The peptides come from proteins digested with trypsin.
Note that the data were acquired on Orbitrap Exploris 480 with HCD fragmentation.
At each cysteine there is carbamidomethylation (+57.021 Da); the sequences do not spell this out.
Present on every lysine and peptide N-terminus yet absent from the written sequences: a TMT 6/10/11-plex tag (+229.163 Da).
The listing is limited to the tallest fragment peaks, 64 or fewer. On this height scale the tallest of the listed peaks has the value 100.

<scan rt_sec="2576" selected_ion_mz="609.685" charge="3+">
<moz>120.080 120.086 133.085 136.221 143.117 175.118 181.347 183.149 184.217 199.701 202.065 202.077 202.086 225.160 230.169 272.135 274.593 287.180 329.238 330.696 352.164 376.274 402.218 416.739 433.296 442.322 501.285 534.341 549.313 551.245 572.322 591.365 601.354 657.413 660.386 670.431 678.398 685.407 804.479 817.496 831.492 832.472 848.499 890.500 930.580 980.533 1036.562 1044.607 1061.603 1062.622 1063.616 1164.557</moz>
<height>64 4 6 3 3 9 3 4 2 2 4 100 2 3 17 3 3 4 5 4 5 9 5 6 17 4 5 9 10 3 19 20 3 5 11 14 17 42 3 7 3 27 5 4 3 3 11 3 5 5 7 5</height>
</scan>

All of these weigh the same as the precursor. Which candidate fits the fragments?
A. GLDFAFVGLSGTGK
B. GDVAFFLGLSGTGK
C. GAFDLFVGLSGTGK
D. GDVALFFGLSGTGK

Option: D; peptide: GDVALFFGLSGTGK. Number of matched b and y ions: 7 for A, 10 for B, 7 for C and 12 for D.

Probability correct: 99%
Matched peaks: imm F = 120.080, b5+ = 685.407, b6+ = 832.472, y4+ = 591.365, b4+ = 572.322, cleaved tag = 230.169, y5+ = 678.398, y2+ = 433.296, y5-H2O+ = 660.386, b8+ = 1036.562, y1+ = 376.274, y3+ = 534.341, b2+ = 402.218, y7+ = 848.499, a5+ = 657.413, internal FFG = 352.164, b3+ = 501.285, y5-H2O++ = 330.696, y4-H2O++ = 287.180, a6+ = 804.479